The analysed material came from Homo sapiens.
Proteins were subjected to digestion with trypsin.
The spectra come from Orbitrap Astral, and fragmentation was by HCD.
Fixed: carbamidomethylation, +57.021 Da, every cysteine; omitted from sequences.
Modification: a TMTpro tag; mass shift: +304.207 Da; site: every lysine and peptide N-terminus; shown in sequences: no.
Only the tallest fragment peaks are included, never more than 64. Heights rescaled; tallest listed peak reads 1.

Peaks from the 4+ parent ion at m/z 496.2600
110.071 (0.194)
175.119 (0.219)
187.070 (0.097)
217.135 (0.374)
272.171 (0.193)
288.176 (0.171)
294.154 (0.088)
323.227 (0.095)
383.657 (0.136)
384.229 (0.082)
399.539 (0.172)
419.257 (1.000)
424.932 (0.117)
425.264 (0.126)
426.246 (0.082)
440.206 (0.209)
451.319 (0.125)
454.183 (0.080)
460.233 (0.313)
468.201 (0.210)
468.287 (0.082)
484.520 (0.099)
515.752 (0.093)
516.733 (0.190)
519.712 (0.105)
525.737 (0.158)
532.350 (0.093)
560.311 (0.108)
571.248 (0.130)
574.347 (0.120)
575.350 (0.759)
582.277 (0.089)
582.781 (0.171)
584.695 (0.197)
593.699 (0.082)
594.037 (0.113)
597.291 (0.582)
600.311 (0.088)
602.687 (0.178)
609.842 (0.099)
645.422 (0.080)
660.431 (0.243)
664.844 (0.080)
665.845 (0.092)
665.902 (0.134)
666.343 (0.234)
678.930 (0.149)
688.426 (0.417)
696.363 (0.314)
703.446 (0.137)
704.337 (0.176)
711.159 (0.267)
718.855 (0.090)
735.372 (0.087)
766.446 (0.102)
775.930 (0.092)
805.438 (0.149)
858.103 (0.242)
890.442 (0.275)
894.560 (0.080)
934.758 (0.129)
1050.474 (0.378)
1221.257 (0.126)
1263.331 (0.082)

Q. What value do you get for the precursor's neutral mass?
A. Using (m/z − 1.00728) × 4, the mass is 1981.011 Da.

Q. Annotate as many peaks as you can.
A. y1 +R at 175.119; y2 +P at 272.171; y4 +MG at 460.233; y5 +H at 597.291; y6 +V at 696.363; y8 +GH at 890.442; y9 +C at 1050.474; y9^2+ at 525.737; y10^2+ +I at 582.277; y12^2+ +LM at 704.337; b1 +N at 419.257; b3 +VG at 575.350; b4 +L at 688.426; a4 at 660.431; internal GHV at 294.154; internal CGHV at 454.183; internal ICGH at 468.201; immonium H at 110.071

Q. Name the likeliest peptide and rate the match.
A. NVGLMICGHVHMGPR
Certainty: confident
Other contenders: none in contention

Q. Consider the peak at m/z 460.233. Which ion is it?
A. The peak at m/z 460.233 is the ion y4, which here means the last 4 residues (MGPR), charge 1+.

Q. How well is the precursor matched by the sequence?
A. From the calculated m/z, 496.2606, an error of -1.2 ppm follows.

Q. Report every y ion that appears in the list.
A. y1, y2, y4, y5, y6, y8, y9, y10 and y12.